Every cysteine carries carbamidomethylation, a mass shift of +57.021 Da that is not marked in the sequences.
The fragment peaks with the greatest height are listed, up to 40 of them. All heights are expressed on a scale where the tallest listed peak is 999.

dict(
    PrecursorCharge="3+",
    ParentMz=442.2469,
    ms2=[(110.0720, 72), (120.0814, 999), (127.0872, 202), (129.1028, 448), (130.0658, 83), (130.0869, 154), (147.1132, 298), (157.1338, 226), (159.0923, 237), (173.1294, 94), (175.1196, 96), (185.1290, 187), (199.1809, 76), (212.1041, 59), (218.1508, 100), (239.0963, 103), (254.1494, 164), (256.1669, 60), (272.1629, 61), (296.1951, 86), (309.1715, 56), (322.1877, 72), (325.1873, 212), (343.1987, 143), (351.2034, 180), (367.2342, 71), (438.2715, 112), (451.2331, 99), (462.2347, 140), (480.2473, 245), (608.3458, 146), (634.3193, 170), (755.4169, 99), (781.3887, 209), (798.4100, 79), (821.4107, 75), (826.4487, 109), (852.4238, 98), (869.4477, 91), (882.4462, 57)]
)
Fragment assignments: 120.08 (imm(F)), 129.10 (y1-H2O), 130.09 (y1-NH3), 147.11 (y1), 157.13 (a2), 185.13 (b2), 254.15 (int(ASI-H2O)), 256.17 (b3), 272.16 (int(ASI)), 325.19 (b4-H2O), 343.20 (b4), 351.20 (y3), 438.27 (b5-H2O), 462.23 (y4-H2O), 480.25 (y4), 634.32 (y5-NH3), 781.39 (y6-NH3), 798.41 (y6), 852.42 (y7-NH3), 869.45 (y7)
Rank 1: LAASIAFK[Carbamyl]EGFK
Reliability: 80%
Alternatives: something unlisted (confidence 20%)
Observed mass: 1323.719 Da

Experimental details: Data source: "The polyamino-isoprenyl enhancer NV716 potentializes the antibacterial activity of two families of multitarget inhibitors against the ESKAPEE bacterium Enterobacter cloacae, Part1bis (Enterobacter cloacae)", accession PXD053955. This sample is of Enterobacter cloacae origin. Sample conditions: strain: ATCC 23355; material: cell lysate; extract: streptavidin enrichment of click-labelled proteins. Protein digestion was performed with trypsin. Mass spectrometer used: Q Exactive Plus. Peaks come from MaxQuant's processed lists, in which most multiply charged fragments are given as 1+.